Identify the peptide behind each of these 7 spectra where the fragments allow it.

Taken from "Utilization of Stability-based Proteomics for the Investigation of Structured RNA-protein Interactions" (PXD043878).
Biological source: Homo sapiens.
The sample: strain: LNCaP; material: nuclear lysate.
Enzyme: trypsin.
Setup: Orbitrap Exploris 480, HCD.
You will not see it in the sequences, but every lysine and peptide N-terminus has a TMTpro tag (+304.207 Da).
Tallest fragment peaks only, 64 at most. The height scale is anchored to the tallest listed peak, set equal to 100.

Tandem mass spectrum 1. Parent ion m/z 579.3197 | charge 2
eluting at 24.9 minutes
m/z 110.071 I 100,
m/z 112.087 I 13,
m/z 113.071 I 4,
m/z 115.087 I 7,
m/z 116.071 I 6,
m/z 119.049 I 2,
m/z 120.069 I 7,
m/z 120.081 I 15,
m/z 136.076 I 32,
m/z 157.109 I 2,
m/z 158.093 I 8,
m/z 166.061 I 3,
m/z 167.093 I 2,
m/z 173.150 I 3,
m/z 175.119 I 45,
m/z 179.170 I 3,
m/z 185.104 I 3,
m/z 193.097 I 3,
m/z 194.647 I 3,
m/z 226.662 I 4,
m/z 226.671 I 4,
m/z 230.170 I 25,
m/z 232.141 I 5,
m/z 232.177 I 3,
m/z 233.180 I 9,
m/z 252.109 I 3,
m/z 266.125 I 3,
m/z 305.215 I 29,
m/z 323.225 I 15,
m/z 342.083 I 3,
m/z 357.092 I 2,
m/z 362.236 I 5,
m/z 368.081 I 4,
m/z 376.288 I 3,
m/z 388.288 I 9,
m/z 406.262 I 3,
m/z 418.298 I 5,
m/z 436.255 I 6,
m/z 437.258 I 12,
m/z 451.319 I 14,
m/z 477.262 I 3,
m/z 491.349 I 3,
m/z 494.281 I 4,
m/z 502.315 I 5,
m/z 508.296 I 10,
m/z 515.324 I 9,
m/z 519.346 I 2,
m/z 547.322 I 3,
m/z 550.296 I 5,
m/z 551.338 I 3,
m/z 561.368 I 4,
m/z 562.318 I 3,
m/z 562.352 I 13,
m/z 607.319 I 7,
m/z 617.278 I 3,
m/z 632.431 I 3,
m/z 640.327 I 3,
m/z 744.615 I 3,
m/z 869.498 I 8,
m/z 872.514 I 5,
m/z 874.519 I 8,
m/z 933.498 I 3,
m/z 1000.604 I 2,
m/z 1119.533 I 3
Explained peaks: 112.087 -> immonium R-NH3; 157.109 -> y1-H2O+; 158.093 -> y1-NH3+; 175.119 -> y1+; 232.141 -> y2+; 305.215 -> intact tag; 406.262 -> b1+; 491.349 -> a2+; 519.346 -> b2+; 547.322 -> precursor-CH4SO++; 632.431 -> b3+
Assignment: TILM[+15.9949]M[+15.9949]GR - 0.90
Mods: oxidation on M4 and oxidation on M5 | Monoisotopic mass: 1156.6269 Da | Matched intensity: 22% | Protein match: Elongation factor 2 (EEF2, P13639) | Residues: 450-456

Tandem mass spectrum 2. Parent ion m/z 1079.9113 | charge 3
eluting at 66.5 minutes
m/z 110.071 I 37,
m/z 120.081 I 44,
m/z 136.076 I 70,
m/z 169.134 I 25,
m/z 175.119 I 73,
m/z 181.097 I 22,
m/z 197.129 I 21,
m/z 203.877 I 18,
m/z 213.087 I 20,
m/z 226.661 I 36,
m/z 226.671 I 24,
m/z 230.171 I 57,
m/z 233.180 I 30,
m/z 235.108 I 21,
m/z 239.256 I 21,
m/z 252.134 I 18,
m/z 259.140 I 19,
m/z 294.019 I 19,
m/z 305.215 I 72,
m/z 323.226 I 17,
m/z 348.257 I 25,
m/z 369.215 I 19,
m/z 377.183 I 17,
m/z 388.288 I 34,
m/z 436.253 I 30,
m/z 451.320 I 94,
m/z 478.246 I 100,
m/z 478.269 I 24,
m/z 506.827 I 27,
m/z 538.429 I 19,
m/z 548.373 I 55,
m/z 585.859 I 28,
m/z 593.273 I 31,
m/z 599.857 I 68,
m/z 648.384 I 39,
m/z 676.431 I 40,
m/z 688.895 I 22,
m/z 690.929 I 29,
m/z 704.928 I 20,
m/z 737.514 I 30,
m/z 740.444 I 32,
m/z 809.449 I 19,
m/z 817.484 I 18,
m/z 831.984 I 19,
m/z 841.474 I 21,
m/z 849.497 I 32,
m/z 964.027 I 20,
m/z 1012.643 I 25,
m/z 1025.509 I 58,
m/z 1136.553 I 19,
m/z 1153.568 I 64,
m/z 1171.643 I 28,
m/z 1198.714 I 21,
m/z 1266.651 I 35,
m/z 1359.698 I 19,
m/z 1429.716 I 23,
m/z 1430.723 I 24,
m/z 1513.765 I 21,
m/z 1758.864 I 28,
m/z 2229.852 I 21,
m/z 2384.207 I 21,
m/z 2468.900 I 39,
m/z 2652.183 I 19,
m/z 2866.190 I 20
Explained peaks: 120.081 -> immonium F; 136.076 -> immonium Y; 175.119 -> y1+; 259.140 -> y2-NH3+; 305.215 -> intact tag; 369.215 -> int. PLAS; 377.183 -> int. QFT; 478.246 -> y4+; 506.827 -> b3++; 593.273 -> y5+; 599.857 -> b5++; 648.384 -> b6++; 704.928 -> b7++; 737.514 -> b1+; 740.444 -> b8++; 831.984 -> b10-H2O++; 1012.643 -> b3+; 1025.509 -> y9+; 1136.553 -> y10-NH3+; 1153.568 -> y10+; 1171.643 -> b15-H2O++; 1198.714 -> b5+; 1266.651 -> y11+; 1429.716 -> y12+; 1430.723 -> y12+ isotope; 1758.864 -> y15+
Assignment: KQFGEPLASNQYLQFTLADMATR - 0.99
Mods: only the fixed ones | Monoisotopic mass: 3236.7149 Da | Matched intensity: 49% | Protein match: Isobutyryl-CoA dehydrogenase, mitochondrial (ACAD8, Q9UKU7) | Residues: 303-325

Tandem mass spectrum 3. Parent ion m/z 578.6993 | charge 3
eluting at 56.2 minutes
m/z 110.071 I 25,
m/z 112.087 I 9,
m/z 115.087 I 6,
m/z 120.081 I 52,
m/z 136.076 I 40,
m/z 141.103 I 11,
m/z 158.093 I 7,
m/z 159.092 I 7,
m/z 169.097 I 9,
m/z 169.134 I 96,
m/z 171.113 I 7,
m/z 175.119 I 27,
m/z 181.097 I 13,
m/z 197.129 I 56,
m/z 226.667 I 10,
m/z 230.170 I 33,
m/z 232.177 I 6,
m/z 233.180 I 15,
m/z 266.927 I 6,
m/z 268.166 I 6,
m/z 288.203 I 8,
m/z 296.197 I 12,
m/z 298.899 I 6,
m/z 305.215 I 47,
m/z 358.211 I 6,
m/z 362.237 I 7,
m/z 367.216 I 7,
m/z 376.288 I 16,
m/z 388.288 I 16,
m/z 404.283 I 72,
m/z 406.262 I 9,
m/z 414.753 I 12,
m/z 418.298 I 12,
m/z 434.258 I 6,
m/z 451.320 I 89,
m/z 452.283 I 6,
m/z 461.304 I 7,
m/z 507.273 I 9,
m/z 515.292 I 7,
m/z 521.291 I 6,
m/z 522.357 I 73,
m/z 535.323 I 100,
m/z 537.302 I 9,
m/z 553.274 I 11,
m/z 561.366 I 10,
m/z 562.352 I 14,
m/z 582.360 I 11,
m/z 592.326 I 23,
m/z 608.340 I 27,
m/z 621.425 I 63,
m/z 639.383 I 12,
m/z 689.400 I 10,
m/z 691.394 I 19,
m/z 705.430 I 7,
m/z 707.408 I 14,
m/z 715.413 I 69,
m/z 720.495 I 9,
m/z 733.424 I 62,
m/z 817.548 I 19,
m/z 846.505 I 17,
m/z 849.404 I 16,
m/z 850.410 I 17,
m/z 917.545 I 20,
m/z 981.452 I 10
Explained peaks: 141.103 -> int. AP-CO; 169.097 -> int. AP; 169.134 -> int. PV-CO; 171.113 -> int. VA; 197.129 -> int. PV; 268.166 -> int. APV; 296.197 -> int. PVV; 305.215 -> intact tag; 376.288 -> a1+; 404.283 -> b1+; 451.320 -> y1+; 522.357 -> y2+; 535.323 -> b2+; 621.425 -> y3+; 705.430 -> a4+; 715.413 -> b4-H2O+; 720.495 -> y4+; 733.424 -> b4+; 817.548 -> y5+; 846.505 -> b5+; 917.545 -> b6+
Assignment: VMPTLAPVVAK - 0.99
Mods: only the fixed ones | Monoisotopic mass: 1733.0770 Da | Matched intensity: 60% | Protein match: MAX gene-associated protein (MGA, Q8IWI9) | Residues: 3042-3052

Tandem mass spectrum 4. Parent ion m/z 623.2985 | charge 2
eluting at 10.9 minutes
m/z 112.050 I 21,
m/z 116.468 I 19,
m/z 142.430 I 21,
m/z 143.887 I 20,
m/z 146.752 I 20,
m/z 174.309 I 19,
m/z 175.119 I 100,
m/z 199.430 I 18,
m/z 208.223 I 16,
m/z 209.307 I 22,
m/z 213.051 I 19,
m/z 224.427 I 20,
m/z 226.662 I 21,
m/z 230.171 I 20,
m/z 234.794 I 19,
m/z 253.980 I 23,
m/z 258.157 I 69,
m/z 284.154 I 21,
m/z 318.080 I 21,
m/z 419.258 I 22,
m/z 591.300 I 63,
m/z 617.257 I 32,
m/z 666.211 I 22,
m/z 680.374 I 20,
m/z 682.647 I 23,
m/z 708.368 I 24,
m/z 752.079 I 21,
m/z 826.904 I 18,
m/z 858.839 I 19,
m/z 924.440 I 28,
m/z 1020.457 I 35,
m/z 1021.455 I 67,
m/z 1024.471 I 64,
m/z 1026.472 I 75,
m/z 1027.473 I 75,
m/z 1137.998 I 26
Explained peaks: 175.119 -> y1+; 258.157 -> y2-CH4SO+; 419.258 -> b1+; 591.300 -> precursor-CH4SO++; 680.374 -> a4+; 708.368 -> b4+; 924.440 -> b6+
Assignment: NMSASEM[+15.9949]R - 0.98
Mods: oxidation on M7 | Monoisotopic mass: 1244.5814 Da | Matched intensity: 29% | Protein match: Spastin (SPAST, Q9UBP0) | Residues: 571-578

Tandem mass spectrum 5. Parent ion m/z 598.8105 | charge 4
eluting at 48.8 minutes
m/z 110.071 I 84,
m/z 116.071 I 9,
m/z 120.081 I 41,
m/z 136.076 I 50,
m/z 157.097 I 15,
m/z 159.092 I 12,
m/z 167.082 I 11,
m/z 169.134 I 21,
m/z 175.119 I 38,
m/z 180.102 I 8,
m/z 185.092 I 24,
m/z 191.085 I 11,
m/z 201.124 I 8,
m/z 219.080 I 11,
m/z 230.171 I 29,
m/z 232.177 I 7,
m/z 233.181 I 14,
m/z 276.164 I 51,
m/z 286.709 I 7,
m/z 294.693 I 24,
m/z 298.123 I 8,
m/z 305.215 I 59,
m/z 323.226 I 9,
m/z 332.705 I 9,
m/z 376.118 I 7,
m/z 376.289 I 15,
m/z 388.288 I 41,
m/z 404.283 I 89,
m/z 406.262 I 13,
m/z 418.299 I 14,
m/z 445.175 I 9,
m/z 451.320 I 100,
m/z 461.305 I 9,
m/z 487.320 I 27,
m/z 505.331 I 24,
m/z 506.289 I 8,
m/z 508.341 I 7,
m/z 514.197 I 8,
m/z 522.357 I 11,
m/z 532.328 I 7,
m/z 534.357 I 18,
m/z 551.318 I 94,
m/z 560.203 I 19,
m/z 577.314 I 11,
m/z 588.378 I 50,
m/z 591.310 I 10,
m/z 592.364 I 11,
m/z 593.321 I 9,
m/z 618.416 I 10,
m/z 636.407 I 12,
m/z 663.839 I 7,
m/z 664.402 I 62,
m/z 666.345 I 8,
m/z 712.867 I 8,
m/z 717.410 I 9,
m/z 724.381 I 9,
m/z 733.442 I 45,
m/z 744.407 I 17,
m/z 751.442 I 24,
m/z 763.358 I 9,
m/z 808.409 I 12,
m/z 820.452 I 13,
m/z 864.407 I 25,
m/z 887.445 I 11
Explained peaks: 110.071 -> immonium H; 136.076 -> immonium Y; 157.097 -> int. SP-CO; 167.082 -> int. SP-H2O; 185.092 -> int. SP; 191.085 -> int. M[+15.9949]A-CO; 219.080 -> int. M[+15.9949]A; 294.693 -> y2++; 305.215 -> intact tag; 376.118 -> int. MED; 376.289 -> a1+; 404.283 -> b1+; 445.175 -> int. PSME; 451.320 -> y1+; 487.320 -> b2-CH4SO+; 551.318 -> b2+; 560.203 -> int. PSMED; 588.378 -> y2+; 636.407 -> a3+; 663.839 -> y8++; 664.402 -> b3+; 751.442 -> y3+
Assignment: VM[+15.9949]LM[+15.9949]ASPSMEDLYHK - 0.80 / VM[+15.9949]LMASPSM[+15.9949]EDLYHK - 0.20
Same sequence; the site is what is uncertain.
Protein match: Cell division cycle and apoptosis regulator protein 1 (CCAR1, Q8IX12) | Residues: 449-463

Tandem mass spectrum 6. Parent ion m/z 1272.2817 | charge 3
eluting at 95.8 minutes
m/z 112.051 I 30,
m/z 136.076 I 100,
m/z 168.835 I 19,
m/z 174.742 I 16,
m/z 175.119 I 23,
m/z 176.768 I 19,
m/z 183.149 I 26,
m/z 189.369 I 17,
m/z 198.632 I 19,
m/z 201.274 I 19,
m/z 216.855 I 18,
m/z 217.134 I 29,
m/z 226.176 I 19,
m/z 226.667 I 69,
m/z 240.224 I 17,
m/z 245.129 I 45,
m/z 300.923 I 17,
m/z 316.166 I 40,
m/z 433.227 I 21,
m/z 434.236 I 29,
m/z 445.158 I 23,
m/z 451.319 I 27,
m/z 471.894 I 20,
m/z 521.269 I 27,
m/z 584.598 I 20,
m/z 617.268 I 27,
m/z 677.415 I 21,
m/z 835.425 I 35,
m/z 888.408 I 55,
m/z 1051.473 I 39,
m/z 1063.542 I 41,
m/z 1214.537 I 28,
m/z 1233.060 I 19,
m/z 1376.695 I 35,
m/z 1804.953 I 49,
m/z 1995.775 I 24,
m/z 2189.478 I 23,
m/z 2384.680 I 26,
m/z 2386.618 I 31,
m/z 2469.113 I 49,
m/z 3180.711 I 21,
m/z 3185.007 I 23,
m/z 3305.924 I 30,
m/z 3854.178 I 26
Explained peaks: 136.076 -> immonium Y; 175.119 -> y1+; 245.129 -> y2-NH3+; 316.166 -> int. PFA; 434.236 -> y4+; 521.269 -> y5+; 835.425 -> y8+; 888.408 -> b5+; 1051.473 -> b6+; 1063.542 -> y10+; 1214.537 -> b7+; 1376.695 -> y13+; 1804.953 -> y17+
Assignment: SGM[+15.9949]YEYYASEGQNPLPFALAELIDNSLSATSR - 0.90
Mods: oxidation on M3 | Monoisotopic mass: 3813.8368 Da | Matched intensity: 42% | Protein match: Structural maintenance of chromosomes flexible hinge domain-containing protein 1 (SMCHD1, A6NHR9) | Residues: 127-158

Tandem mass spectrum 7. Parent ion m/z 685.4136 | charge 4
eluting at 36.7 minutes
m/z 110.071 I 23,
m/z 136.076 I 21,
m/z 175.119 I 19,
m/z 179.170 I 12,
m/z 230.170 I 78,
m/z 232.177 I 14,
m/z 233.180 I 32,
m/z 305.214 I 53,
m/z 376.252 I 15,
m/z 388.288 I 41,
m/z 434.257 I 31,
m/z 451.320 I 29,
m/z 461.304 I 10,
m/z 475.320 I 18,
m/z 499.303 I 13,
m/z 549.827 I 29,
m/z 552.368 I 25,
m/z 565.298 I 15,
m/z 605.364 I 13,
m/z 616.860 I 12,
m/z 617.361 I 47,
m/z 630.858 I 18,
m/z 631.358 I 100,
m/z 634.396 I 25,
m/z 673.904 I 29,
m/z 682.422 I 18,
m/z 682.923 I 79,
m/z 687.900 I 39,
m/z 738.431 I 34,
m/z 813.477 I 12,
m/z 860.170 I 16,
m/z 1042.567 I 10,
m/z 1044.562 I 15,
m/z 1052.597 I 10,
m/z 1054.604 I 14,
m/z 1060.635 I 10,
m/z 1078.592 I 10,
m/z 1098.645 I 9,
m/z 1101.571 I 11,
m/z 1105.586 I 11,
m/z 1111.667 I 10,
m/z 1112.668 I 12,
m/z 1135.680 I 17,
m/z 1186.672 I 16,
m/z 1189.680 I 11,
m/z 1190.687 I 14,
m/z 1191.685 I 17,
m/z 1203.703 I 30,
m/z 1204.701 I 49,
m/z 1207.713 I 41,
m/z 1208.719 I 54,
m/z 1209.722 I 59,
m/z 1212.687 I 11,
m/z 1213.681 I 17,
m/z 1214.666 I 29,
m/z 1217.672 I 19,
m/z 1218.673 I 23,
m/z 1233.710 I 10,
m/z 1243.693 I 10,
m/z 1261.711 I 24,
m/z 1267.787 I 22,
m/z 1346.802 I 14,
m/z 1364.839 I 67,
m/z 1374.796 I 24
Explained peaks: 136.076 -> immonium Y; 305.214 -> intact tag; 434.257 -> b1+; 451.320 -> y1+; 499.303 -> b3++; 549.827 -> b4++; 552.368 -> y2+; 565.298 -> b2+; 631.358 -> b5++; 634.396 -> y6++; 682.923 -> y7++; 687.900 -> b6++; 738.431 -> y4+; 813.477 -> int. PPKGE; 1098.645 -> b4+; 1233.710 -> a5+; 1243.693 -> b5-H2O+; 1261.711 -> b5+; 1267.787 -> y6+; 1346.802 -> a6+; 1364.839 -> y7+; 1374.796 -> b6+
Assignment: EMKTYIPPKGETK - 0.99
Mods: only the fixed ones | Monoisotopic mass: 2737.6194 Da | Matched intensity: 42% | Protein match: High mobility group protein B1 (HMGB1, P09429) | Residues: 74-86